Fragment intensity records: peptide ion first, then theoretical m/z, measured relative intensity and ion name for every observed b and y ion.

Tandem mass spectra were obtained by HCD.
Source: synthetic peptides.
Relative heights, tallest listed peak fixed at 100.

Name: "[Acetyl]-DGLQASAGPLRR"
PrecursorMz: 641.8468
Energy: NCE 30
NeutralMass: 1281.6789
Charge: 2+
mz: [175.119, 215.066, 328.150, 378.727, 414.246, 456.209, 478.275, 527.246, 534.817, 563.328, 598.378, 669.415, 756.448, 827.485, 955.543, 1108.575]
intensity: [9, 2, 9, 1, 2, 3, 3, 3, 1, 100, 2, 1, 2, 2, 1, 3]
label: ["y1", "b2", "b3", "y7(2+)", "y8(2+)", "b4", "y9(2+)", "b5", "y10(2+)", "y11(2+)", "y5", "y6", "y7", "y8", "y9", "b11"]

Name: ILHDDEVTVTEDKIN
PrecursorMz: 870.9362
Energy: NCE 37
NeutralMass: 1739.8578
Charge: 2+
mz: [133.061, 227.175, 246.145, 364.234, 374.240, 462.227, 479.261, 489.267, 594.288, 618.309, 719.357, 723.331, 748.367, 822.399, 919.473, 923.447, 1022.515, 1367.633]
intensity: [25, 4, 20, 100, 35, 5, 29, 19, 38, 8, 20, 81, 5, 65, 6, 35, 14, 10]
label: ["y1", "b2", "y2", "b3", "y3", "b8(2+)", "b4", "y4", "b5", "y5", "y6", "b6", "b13(2+)", "b7", "y8", "b8", "b9", "b12"]

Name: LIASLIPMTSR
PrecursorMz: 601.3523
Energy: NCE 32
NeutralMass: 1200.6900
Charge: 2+
mz: [175.119, 227.175, 296.150, 298.213, 385.245, 494.239, 498.329, 591.292, 704.376, 817.460, 904.492, 975.529]
intensity: [5, 47, 2, 10, 17, 2, 11, 100, 35, 16, 35, 96]
label: ["y1", "b2", "y5(2+)", "b3", "b4", "y4", "b5", "y5", "y6", "y7", "y8", "y9"]

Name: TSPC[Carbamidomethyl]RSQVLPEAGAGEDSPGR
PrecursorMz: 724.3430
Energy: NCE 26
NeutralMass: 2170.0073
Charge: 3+
mz: [189.087, 329.193, 359.162, 409.185, 416.225, 458.710, 515.261, 531.252, 563.787, 571.757, 628.309, 660.295, 663.827, 692.338, 717.316, 727.856, 756.367, 788.353, 817.362, 845.375, 916.412, 991.971, 1029.515, 1045.454, 1142.507, 1255.610, 1326.647]
intensity: [8, 4, 3, 5, 11, 28, 27, 8, 4, 100, 21, 8, 12, 10, 39, 9, 1, 11, 6, 39, 42, 28, 74, 7, 71, 6, 2]
label: ["b2", "y3", "y7(2+)", "b7(2+)", "y4", "y10(2+)", "b9(2+)", "y5", "b10(2+)", "y12(2+)", "b11(2+)", "y6", "b12(2+)", "b13(2+)", "y7", "b14(2+)", "b15(2+)", "y8", "b7", "y9", "y10", "y19(2+)", "b9", "y11", "y12", "b11", "b12"]

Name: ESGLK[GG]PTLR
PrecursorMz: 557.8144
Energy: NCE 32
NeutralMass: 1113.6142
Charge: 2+
mz: [175.119, 217.082, 274.103, 288.203, 364.724, 389.251, 421.266, 449.777, 486.303, 493.293, 629.325, 728.441, 841.525, 898.547, 985.579]
intensity: [5, 1, 4, 2, 11, 3, 4, 4, 100, 4, 2, 28, 3, 10, 2]
label: ["y1", "b2", "b3", "y2", "y5(2+)", "y3", "y6(2+)", "y7(2+)", "y4", "y8(2+)", "b5", "y5", "y6", "y7", "y8"]

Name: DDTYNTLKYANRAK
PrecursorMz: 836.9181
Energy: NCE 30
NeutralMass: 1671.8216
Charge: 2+
mz: [147.113, 218.150, 231.061, 332.109, 374.251, 488.294, 495.172, 532.814, 559.331, 589.836, 609.215, 671.367, 710.263, 721.891, 722.394, 728.347, 779.405, 850.489, 963.573, 1064.621, 1178.664]
intensity: [7, 3, 8, 28, 4, 8, 5, 5, 30, 20, 5, 14, 16, 55, 100, 9, 29, 55, 30, 22, 21]
label: ["y1", "y2", "b2", "b3", "y3", "y4", "b4", "y9(2+)", "y5", "y10(2+)", "b5", "y11(2+)", "b6", "y12(2+)", "y6", "b12(2+)", "y13(2+)", "y7", "y8", "y9", "y10"]

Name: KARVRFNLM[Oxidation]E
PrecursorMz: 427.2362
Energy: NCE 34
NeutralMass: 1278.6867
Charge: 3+
mz: [148.060, 295.096, 306.209, 356.240, 379.743, 436.764, 493.306, 522.223, 566.824]
intensity: [31, 4, 4, 1, 4, 100, 60, 4, 12]
label: ["y1", "y2", "b5(2+)", "b3", "b6(2+)", "b7(2+)", "b8(2+)", "y4", "b9(2+)"]

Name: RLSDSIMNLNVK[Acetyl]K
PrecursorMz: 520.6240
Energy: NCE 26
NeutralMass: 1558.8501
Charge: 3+
mz: [147.113, 317.218, 322.211, 379.232, 402.208, 416.287, 444.752, 459.229, 472.251, 515.771, 530.330, 559.283, 643.414, 672.367, 757.457, 803.408, 888.497, 917.451]
intensity: [11, 16, 3, 8, 2, 11, 8, 3, 6, 9, 42, 55, 23, 100, 83, 23, 24, 24]
label: ["y1", "y2", "y5(2+)", "y6(2+)", "b7(2+)", "y3", "y7(2+)", "b8(2+)", "b4", "b9(2+)", "y4", "b5", "y5", "b6", "y6", "b7", "y7", "b8"]

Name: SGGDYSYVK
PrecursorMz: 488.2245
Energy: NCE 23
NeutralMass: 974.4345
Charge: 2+
mz: [145.061, 147.113, 202.082, 246.181, 317.109, 330.174, 387.687, 409.245, 416.198, 444.709, 480.173, 496.277, 567.205, 659.340, 730.268, 774.367, 829.336, 831.388, 888.410]
intensity: [59, 23, 17, 10, 25, 1, 2, 8, 6, 12, 7, 27, 3, 43, 3, 24, 6, 100, 45]
label: ["b2", "y1", "b3", "y2", "b4", "y5(2+)", "y6(2+)", "y3", "y7(2+)", "y8(2+)", "b5", "y4", "b6", "y5", "b7", "y6", "b8", "y7", "y8"]

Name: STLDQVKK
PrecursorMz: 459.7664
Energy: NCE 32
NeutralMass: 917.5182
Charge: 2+
mz: [147.113, 189.087, 275.208, 302.171, 309.184, 365.727, 374.276, 416.250, 417.198, 502.335, 545.257, 617.362, 644.325, 730.446, 831.493]
intensity: [29, 46, 31, 2, 2, 21, 11, 16, 5, 20, 3, 76, 2, 100, 7]
label: ["y1", "b2", "y2", "b3", "y5(2+)", "y6(2+)", "y3", "y7(2+)", "b4", "y4", "b5", "y5", "b6", "y6", "y7"]

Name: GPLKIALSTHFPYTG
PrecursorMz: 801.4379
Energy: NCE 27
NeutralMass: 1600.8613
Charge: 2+
mz: [155.081, 177.087, 268.166, 340.150, 396.261, 437.203, 509.345, 509.806, 580.382, 583.340, 584.271, 631.866, 667.859, 693.466, 713.398, 721.330, 763.922, 780.498, 822.378, 881.545, 909.410, 1018.604, 1022.494, 1093.531, 1165.673, 1206.615, 1334.710, 1447.794]
intensity: [30, 6, 34, 6, 28, 98, 47, 30, 32, 34, 30, 17, 22, 31, 39, 14, 29, 10, 11, 13, 27, 23, 19, 52, 100, 48, 8, 5]
label: ["b2", "y2", "b3", "y3", "b4", "y4", "b5", "b10(2+)", "b6", "b11(2+)", "y5", "b12(2+)", "y12(2+)", "b7", "b13(2+)", "y6", "b14(2+)", "b8", "y7", "b9", "y8", "b10", "y9", "y10", "b11", "y11", "y12", "y13"]

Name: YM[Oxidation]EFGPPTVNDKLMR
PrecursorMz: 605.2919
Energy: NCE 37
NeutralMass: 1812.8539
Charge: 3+
mz: [175.119, 306.159, 311.106, 388.708, 419.243, 440.149, 488.766, 537.292, 547.338, 585.819, 614.329, 644.238, 662.365, 776.408, 875.477, 976.524, 1073.577, 1170.630, 1227.651]
intensity: [39, 10, 27, 4, 17, 13, 4, 41, 40, 91, 20, 8, 15, 58, 30, 28, 100, 10, 11]
label: ["y1", "y2", "b2", "y6(2+)", "y3", "b3", "y8(2+)", "y9(2+)", "y4", "y10(2+)", "y11(2+)", "b5", "y5", "y6", "y7", "y8", "y9", "y10", "y11"]